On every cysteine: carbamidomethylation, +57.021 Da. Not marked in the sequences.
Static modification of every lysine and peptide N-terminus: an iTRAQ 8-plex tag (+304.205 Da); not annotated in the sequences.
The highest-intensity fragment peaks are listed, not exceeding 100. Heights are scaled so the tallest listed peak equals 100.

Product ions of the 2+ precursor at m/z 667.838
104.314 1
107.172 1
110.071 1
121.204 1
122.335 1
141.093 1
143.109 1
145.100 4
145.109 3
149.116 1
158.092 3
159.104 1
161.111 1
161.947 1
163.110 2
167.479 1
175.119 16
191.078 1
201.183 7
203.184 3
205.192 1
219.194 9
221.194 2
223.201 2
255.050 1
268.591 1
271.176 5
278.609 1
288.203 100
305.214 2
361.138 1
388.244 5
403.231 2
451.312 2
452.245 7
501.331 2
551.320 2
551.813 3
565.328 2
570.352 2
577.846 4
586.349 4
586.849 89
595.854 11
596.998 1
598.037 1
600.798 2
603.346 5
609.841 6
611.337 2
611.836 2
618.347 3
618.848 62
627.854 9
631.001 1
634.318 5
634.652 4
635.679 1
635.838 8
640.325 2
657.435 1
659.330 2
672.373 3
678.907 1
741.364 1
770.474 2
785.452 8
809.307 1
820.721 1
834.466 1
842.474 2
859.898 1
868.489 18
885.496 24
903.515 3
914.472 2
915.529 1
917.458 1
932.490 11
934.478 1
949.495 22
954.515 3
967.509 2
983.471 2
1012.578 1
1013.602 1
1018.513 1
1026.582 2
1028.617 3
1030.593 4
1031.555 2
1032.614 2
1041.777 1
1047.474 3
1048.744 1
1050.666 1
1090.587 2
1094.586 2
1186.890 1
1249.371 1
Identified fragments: y1-17 (158.092), y1 (175.119), y2-17 (271.176), y2 (288.203), whole tag (305.214), y3 (403.231), b1 (452.245), b2-64 (501.331), b2 (565.328), y5 (603.346), p-98^2 (618.848), p-64^2 (635.838), p-17^2 (659.330), y6-98 (672.373), y7-98 (785.452), b5-98 (834.466), b6-98 (949.495), b6-64 (983.471), b6 (1047.474)
Call: M[Oxidation]LS[Phospho]SIDLR [0.95]
Molecular formula: C46[13C]7H96N14[15N]O20PS | Calculated mass: 1333.6620 Da | Share of listed intensity explained: 44% | Order not fixed by the main ion series: S4-I5

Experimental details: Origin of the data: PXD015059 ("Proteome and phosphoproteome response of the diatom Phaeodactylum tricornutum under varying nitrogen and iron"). Origin (species): Phaeodactylum tricornutum. Recorded for this sample: material: cells; fraction: fraction 2. Recorded on LTQ Orbitrap Velos.